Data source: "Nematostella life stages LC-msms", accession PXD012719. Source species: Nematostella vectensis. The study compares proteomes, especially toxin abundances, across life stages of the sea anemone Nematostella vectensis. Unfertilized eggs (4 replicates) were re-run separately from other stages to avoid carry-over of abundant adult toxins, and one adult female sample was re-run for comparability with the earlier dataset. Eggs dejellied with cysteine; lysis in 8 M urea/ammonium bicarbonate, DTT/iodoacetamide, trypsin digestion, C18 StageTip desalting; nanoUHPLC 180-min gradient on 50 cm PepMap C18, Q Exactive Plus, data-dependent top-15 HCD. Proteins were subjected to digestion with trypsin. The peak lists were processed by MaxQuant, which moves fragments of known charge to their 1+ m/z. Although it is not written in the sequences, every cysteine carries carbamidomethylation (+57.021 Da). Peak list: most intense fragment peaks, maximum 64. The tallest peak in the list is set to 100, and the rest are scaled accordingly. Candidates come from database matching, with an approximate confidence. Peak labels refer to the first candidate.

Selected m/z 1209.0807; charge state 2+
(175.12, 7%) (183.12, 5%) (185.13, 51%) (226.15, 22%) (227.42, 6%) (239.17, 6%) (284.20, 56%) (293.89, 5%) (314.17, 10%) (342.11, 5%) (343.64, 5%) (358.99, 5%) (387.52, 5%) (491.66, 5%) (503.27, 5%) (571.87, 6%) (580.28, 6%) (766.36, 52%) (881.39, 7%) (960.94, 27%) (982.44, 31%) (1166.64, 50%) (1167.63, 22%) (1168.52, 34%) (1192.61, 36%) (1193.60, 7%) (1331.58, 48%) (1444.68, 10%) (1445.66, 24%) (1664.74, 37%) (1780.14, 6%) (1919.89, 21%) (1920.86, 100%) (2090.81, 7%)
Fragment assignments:
y1: 175.12
y5: 580.28
y6: 766.36
y7: 881.39
y8: 982.44
y9: 1168.52
y10: 1331.58
y13: 1664.74
y16: 1919.89
b2: 185.13
b3: 284.20
internal VVD: 314.17
Possible identities:
#1 AIVVDPSAGYLYWTDWGYNAR, probability 99%
Modifications: none
Theoretical neutral mass: 2416.1488 Da
Share of listed intensity explained: 49%
Backbone bonds with an ion: 11 of 20
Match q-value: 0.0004
From protein: EGF-like domain-containing protein (NEMVEDRAFT_v1g60176, A7RXU8)
Protein's organism: Nematostella vectensis